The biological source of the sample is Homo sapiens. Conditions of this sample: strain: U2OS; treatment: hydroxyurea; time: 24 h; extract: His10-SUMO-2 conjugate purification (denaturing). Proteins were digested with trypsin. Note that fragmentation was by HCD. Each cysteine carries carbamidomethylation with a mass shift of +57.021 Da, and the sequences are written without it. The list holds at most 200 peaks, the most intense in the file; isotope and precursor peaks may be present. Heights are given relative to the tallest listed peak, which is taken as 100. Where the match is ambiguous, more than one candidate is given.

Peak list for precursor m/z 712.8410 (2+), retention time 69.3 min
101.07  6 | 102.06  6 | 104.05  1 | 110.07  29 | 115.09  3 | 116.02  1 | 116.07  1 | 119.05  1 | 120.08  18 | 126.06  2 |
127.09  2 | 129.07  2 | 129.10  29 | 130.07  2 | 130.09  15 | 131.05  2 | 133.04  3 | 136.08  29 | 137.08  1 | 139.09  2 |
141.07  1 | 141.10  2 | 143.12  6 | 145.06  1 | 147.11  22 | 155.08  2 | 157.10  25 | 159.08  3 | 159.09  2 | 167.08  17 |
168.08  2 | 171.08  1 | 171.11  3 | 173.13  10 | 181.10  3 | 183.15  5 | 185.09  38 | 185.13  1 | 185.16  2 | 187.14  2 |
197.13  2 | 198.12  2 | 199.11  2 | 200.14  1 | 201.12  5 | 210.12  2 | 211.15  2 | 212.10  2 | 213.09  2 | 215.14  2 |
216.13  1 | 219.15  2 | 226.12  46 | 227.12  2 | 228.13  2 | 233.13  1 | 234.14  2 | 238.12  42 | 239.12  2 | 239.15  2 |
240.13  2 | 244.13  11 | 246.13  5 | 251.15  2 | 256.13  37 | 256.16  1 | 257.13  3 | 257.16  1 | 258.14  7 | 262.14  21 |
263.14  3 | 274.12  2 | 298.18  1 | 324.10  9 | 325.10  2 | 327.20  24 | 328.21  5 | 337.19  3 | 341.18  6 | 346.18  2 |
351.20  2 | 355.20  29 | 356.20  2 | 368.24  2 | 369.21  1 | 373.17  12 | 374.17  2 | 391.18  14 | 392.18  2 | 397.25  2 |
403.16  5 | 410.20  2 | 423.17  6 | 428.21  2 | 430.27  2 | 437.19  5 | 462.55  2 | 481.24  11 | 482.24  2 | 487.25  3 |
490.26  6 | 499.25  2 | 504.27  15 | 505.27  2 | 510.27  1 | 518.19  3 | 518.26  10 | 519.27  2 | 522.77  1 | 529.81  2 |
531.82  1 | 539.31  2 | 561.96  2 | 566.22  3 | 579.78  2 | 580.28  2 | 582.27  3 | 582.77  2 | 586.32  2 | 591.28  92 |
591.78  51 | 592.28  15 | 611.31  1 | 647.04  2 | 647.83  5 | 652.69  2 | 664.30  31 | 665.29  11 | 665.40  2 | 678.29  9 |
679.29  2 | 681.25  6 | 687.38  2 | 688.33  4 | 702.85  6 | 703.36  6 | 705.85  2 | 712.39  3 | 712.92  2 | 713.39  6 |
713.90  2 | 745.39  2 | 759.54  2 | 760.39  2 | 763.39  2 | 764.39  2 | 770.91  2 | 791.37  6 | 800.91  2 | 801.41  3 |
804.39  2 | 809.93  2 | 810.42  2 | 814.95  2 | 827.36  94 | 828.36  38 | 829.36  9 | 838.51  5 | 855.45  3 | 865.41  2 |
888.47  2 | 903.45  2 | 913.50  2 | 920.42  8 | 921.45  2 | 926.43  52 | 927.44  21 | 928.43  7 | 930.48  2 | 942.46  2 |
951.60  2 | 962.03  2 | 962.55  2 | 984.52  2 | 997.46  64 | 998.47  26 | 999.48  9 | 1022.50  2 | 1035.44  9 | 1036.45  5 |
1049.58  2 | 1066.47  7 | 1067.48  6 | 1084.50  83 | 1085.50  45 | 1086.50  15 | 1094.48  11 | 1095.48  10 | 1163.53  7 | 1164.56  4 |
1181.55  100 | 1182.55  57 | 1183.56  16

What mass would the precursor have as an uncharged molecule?
A neutral mass of 1423.667 Da follows from (m/z − 1.00728) × 2.

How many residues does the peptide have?
It has 12 residues.

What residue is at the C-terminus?
Lysine (K).

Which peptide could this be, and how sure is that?
[Carbamyl]-SLPSAVYCIEDK
Probability: 99%

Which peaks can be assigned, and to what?
- 1181.55: y10+
- 827.36: y6+
- 591.28: y10++
- 1084.50: y9+
- 997.46: y8+
- 1182.55: y10+ iso1
- 926.43: y7+
- 591.78: y10++ iso1
- 226.12: b2-H2O+
- 1085.50: y9+ iso1
- 238.12: int(PSA-H2O)
- 828.36: y6+ iso1
- 185.09: int(PS)
- 256.13: int(PSA)
- 664.30: y5+
- 355.20: int(PSAV)
- 136.08: immonium Y
- 129.10: y1-H2O+
- 998.47: y8+ iso1
- 157.10: int(PS-CO)
- 147.11: y1+
- 262.14: y2+
- 927.44: y7+ iso1
- 167.08: int(PS-H2O)
- 1183.56: y10+ iso2
- 504.27: y4+
- 130.09: y1-NH3+
- 1086.50: y9+ iso2
- 592.28: y10++ iso2
- 391.18: y3+
- 373.17: y3-H2O+
- 244.13: b2+
- 481.24: b5-H2O+
- 518.26: int(PSAVY)
- 678.29: int(PSAVYC)
- 324.10: int(YC)
- 258.14: int(SAV)
- 1163.53: b10+
- 143.12: int(AV-CO)
- 341.18: b3+
- 102.06: immonium E
- 423.17: int(VYC)
- 403.16: int(CIE)
- 183.15: int(LP-CO)
- 437.19: int(YCI)
- 246.13: int(CI-CO)
- 518.19: int(CIED)
- 263.14: int(VY)
- 133.04: immonium C(cam)
- 171.11: int(AV)
- 257.13: int(PSA) iso1
- 566.22: int(YCIE)
- 159.08: int(SA)
- 582.27: y10-H2O++
- 482.24: b5-H2O+ iso1
- 582.77: y10-H2O++ iso1
- 356.20: int(PSAV) iso1
- 131.05: b1+
- 240.13: int(SAV-H2O)
- 410.20: b4-H2O+
- 505.27: y4+ iso1
- 679.29: int(PSAVYC) iso1
- 519.27: int(PSAVY) iso1
- 374.17: y3-H2O+ iso1
- 168.08: int(PS-H2O) iso1
- 428.21: b4+
- 211.15: int(LP)
- 325.10: int(YC) iso1
- 499.25: b5+
- 227.12: b2-H2O+ iso1
- 274.12: int(CI)
- 369.21: int(LPSA)
- 216.13: a2+
- 141.07: int(SA-H2O)
- 137.08: immonium Y iso1
- 298.18: int(LPS)

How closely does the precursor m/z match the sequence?
From the calculated m/z, 712.8399, an error of +1.5 ppm follows.